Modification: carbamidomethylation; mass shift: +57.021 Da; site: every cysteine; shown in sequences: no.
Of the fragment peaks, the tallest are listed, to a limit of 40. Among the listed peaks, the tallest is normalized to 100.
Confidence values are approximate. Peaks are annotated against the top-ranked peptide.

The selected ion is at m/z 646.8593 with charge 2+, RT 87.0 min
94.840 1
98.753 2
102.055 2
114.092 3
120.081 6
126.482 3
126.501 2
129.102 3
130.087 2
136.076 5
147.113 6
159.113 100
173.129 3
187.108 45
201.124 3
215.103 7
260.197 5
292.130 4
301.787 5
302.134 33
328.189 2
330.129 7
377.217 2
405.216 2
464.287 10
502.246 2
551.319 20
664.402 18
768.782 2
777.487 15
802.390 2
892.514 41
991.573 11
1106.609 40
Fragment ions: 147.113 = y1+, 260.197 = y2+, 464.287 = y4+, 551.319 = y5+, 664.402 = y6+, 777.487 = y7+, 892.514 = y8+, 991.573 = y9+, 1106.609 = y10+, 187.108 = b2+, 302.134 = b3+, 129.102 = y1-H2O+, 130.087 = y1-NH3+, 159.113 = a2+, 173.129 = internal LS-CO, 201.124 = internal LS, 215.103 = internal VD, 292.130 = internal SGF, 328.189 = internal VDL, 330.129 = internal DVD, 405.216 = internal LSGF, 120.081 = imm F
Sequences that fit:
1) SVDVDLLSGFLK (prob. 0.99)
Modified residues: none
Elemental formula: C59H97N13O19
Calculated mass: 1291.7024 Da
Precursor mass error: +1.3 ppm
Share of listed intensity explained: 93%
Bond coverage: 9 of 11
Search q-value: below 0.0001
Protein match: RNA helicase (SMACR_04871, A0A8S8ZXS6)
Location: 308-319
Protein's organism: Sordaria macrospora
Residues whose order the peaks leave open: S1-V2, G9-F10

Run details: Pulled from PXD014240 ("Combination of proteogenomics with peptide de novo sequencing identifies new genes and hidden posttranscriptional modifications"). Organism of origin: Sordaria macrospora. Recorded for this sample: strain: R19027 (wild type); genotype: wild type; genome: PRJNA391581; material: mycelium; time: 7 days; medium: BMM liquid medium; method: trypsin digestion, pH 8. The protease used was trypsin.